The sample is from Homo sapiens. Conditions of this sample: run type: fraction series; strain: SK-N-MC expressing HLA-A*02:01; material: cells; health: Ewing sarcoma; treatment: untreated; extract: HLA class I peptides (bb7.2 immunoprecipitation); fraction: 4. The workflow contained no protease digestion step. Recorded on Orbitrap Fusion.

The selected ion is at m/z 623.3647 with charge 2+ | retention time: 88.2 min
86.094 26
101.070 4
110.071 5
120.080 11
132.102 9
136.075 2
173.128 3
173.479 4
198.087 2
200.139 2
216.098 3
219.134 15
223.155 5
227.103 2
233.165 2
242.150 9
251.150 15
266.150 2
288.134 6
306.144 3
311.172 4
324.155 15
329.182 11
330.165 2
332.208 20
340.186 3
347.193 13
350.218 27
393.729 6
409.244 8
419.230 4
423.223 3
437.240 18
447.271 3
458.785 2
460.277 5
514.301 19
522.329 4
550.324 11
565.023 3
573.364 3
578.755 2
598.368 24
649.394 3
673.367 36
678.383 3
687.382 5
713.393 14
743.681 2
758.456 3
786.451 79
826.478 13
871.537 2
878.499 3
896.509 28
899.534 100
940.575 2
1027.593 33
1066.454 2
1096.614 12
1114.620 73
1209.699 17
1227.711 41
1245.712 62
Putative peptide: HLVPPEIIQSL
Estimated confidence: near certain
Lower-ranked matches: none
Share of listed intensity explained: 79%; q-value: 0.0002; Taxon: Homo sapiens; Precursor neutral mass: 1244.715 Da; Stretches of unproven order: H1-L2, P5-E6
What each peak is:
86.094 26 imm L/I
101.070 4 imm Q
110.071 5 imm H
120.080 11 ?
132.102 9 y1
136.075 2 ?
173.128 3 ?
173.479 4 ?
198.087 2 internal-QS-H2O
200.139 2 ?
216.098 3 internal-QS
219.134 15 y2
223.155 5 a2
227.103 2 internal-PE
233.165 2 ?
242.150 9 internal-IQ
251.150 15 b2
266.150 2 ?
288.134 6 ?
306.144 3 internal-PPE-H2O
311.172 4 ?
324.155 15 internal-PPE
329.182 11 y3-H2O
330.165 2 y3-NH3
332.208 20 b3-H2O
340.186 3 internal-PEI
347.193 13 y3
350.218 27 b3
393.729 6 b7^2
409.244 8 ?
419.230 4 ?
423.223 3 internal-VPPE
437.240 18 internal-PPEI
447.271 3 b4
458.785 2 ?
460.277 5 y4
514.301 19 b9^2
522.329 4 ?
550.324 11 internal-PPEII
565.023 3 ?
573.364 3 y5
578.755 2 ?
598.368 24 ?
649.394 3 ?
673.367 36 b6
678.383 3 internal-PPEIIQ
687.382 5 ?
713.393 14 ?
743.681 2 ?
758.456 3 a7
786.451 79 b7
826.478 13 ?
871.537 2 a8
878.499 3 y8-H2O
896.509 28 y8
899.534 100 b8
940.575 2 ?
1027.593 33 b9
1066.454 2 ?
1096.614 12 b10-H2O
1114.620 73 b10
1209.699 17 ?
1227.711 41 ?
1245.712 62 parent